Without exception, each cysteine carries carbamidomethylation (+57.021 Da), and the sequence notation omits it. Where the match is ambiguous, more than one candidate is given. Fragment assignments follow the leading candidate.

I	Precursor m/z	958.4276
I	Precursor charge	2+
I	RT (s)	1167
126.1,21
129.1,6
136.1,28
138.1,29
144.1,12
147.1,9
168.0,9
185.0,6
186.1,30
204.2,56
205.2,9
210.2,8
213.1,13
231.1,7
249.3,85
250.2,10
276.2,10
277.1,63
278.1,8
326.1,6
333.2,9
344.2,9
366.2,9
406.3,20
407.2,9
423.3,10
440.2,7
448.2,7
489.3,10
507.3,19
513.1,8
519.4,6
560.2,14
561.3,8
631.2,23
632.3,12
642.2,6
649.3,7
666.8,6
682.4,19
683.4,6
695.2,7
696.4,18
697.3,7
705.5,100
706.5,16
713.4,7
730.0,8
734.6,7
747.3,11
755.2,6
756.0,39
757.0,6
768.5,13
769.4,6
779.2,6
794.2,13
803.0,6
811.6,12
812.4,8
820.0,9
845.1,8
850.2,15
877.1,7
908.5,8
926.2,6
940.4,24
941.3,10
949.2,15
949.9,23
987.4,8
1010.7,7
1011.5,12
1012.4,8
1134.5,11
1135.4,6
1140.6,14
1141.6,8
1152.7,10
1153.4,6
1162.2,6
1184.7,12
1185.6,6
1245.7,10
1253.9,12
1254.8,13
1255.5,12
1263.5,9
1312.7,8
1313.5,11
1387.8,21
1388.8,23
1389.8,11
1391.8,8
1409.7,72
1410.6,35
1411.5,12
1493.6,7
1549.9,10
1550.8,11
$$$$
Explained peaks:
- y(1)-H2O, 129.1
- y(1), 147.1
- a(2), 249.3
- y(2), 276.2
- b(2), 277.1
- b(3), 406.3
- y(3), 423.3
- b(4)-H2O, 489.3
- b(4), 507.3
- y(4), 560.2
- y(5), 631.2
- y(5) isotope, 632.3
- y(12)++, 705.5
- y(13)++, 756.0
- y(6), 768.5
- y(6) isotope, 769.4
- y(15)++, 877.1
- y(8), 1011.5
- y(8) isotope, 1012.4
- y(9), 1140.6
- y(9) isotope, 1141.6
- y(10), 1255.5
- y(11), 1312.7
- y(12), 1409.7
- y(12) isotope, 1410.6
Interpretation: YLETPGDENEHAHFQ[Deamidated]K - 0.99
Molecular formula: C84H118N22O30 | Calculated mass: 1914.8384 Da | Share of listed intensity explained: 42% | Protein: Amyloid-beta precursor protein (APP, P05067) | Neutral mass: 1914.841 Da

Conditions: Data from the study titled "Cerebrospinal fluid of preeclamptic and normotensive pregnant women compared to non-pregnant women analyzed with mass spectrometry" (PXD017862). The biological material was derived from Homo sapiens. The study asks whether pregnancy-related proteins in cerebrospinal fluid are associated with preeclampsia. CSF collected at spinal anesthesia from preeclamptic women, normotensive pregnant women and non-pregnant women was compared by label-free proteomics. The sample: material: cerebrospinal fluid. Digestion was done with trypsin. Tandem mass spectra were obtained on Orbitrap Fusion Lumos by means of HCD fragmentation. Fragment m/z values are accurate only to about 0.5.